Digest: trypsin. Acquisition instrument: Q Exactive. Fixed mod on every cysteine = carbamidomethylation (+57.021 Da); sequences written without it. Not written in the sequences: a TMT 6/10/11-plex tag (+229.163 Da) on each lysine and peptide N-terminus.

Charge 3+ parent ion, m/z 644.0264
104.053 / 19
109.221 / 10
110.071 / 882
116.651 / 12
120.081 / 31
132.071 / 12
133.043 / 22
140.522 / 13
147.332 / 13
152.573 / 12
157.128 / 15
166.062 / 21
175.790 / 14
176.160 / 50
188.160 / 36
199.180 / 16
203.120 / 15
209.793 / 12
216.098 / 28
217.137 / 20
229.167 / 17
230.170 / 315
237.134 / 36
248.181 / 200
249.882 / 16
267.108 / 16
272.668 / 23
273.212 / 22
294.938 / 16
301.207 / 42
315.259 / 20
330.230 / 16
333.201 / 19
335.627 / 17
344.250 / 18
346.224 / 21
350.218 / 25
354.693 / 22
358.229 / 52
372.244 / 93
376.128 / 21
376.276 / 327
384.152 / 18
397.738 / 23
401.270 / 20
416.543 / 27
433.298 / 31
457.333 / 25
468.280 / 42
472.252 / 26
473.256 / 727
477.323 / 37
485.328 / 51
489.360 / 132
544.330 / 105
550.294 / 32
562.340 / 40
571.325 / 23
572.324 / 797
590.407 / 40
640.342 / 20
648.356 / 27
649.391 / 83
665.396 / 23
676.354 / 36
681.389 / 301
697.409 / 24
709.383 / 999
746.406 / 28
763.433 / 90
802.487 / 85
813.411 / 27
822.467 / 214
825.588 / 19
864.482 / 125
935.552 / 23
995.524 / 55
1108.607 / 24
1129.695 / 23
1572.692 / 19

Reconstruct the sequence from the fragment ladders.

Taking the precursor at m/z 644.0264 with its charge of 3+, we get a neutral mass of 1929.057 Da.

y ladder, starting at 19.018 for water plus a proton, read from the C-terminus:
y1 376.276: +357.258 = K(+229.16)
y2 489.360: +113.084 = L/I
y3 649.391: +160.031 = C(+57.02)
y4 763.433: +114.042 = N
y5 864.482: +101.049 = T
y6 995.524: +131.042 = M
y7 1108.607: +113.083 = L/I
From the final y ion to the full peptide (MH+): 821.46 = an unread stretch

From a start of one proton (1.007), the b ions read from the N-terminal end:
b1 358.229: +357.222 = Q with the terminal +229.16
b2 473.256: +115.027 = D
b3 572.324: +99.068 = V
b4 709.383: +137.059 = H
b5 822.467: +113.084 = L/I
b6 935.552: +113.085 = L/I

Matched peptide: QDVHLLMTNCIK. Calculated mass: 1929.058 Da. Caveat: nothing in these steps tells L from I.

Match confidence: almost certain
Peak assignments:
imm M: 104.05
imm H: 110.07
imm C(cam): 133.04
internal TN: 216.10
tag ion: 230.17
internal VH: 237.13
a1+: 330.23
internal VHL: 350.22
b1+: 358.23
internal TNC: 376.13
y1+: 376.28
b6++: 468.28
b2+: 473.26
y2+: 489.36
a3+: 544.33
b3+: 572.32
y3+: 649.39
a4+: 681.39
b4+: 709.38
y4-NH3+: 746.41
y4+: 763.43
b5+: 822.47
y5+: 864.48
b6+: 935.55
y6+: 995.52
y7+: 1108.61